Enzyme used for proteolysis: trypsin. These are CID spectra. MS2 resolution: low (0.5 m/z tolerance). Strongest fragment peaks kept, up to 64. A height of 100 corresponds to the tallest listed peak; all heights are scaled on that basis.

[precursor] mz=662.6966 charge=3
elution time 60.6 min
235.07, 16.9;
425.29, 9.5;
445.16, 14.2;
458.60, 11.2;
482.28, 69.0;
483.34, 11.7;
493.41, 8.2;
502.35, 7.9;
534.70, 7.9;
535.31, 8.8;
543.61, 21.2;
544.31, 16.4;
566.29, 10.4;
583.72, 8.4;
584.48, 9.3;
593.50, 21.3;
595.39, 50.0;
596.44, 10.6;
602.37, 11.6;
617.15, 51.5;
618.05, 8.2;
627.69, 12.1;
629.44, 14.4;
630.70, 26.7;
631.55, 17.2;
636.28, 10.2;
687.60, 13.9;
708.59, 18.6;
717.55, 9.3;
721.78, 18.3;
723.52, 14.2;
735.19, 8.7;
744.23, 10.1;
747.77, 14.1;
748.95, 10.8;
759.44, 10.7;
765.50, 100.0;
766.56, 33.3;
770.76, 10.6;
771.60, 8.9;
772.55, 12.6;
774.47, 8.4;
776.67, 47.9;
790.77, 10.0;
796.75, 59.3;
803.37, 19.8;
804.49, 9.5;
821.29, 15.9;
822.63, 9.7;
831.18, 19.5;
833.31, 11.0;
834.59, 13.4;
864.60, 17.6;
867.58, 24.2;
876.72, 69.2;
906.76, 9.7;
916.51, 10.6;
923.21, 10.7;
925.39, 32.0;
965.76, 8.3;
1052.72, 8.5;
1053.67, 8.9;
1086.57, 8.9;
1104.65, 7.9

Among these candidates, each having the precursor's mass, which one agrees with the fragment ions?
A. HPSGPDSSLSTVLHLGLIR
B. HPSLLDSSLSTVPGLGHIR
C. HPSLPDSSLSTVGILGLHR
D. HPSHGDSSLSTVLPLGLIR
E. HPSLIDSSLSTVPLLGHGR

Pick C, HPSLPDSSLSTVGILGLHR.

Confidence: very high, 99%
Fragment matches:
  425.29 y3 +LHR
  482.28 y4 +G
  595.39 y5 +L
  708.59 y6 +I
  765.50 y7 +G
  864.60 y8 +V
  1052.72 y10 +ST
  583.72 y11++ +L
  776.67 y15++
  833.31 y16++ +L
  876.72 y17++ +S
  925.39 y18++ +P
  617.15 y18+++
  235.07 b2 +HP
  906.76 b18++
  803.37 b8-H2O
  502.35 b10-H2O++
  1104.65 b11-H2O
  602.37 b12-H2O++
  772.55 b16-H2O++
  596.44 y5 isotope
  766.56 y7 isotope
  804.49 b8-H2O isotope